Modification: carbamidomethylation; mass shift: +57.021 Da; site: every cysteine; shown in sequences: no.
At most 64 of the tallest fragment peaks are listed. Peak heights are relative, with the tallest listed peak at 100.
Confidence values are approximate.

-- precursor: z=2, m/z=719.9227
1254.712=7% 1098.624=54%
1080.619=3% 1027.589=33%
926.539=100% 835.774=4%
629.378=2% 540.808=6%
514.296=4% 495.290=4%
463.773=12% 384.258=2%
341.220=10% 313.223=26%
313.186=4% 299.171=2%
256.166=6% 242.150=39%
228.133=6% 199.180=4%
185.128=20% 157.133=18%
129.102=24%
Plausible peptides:
1) ALGVATPTVNNILR	90%
Elemental formula: C63H111N19O19; Calculated monoisotopic mass: 1437.8304 Da; Mass error: +0.3 ppm; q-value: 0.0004; Protein match: Antidote protein (PP_1585, Q88MI6); Protein positions: 33-46; Organism: Pseudomonas putida; Residues whose order the peaks leave open: A1-L2, P7-V9, N10-R14
Fragment matches: {"y5": 629.38, "y8": 926.54, "y8++": 463.77, "y9": 1027.59, "y9++": 514.30, "y10": 1098.62, "y12": 1254.71, "b2": 185.13, "b3": 242.15, "b4": 341.22, "y3-NH3": 384.26, "y10-H2O": 1080.62, "y10-H2O++": 540.81, "b6-H2O": 495.29, "a2": 157.13, "a4": 313.22, "NI internal": 228.13}

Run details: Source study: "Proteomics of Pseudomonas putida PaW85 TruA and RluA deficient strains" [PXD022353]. The sample was taken from Pseudomonas putida KT2440. Digestion: trypsin. MS used: LTQ Orbitrap XL.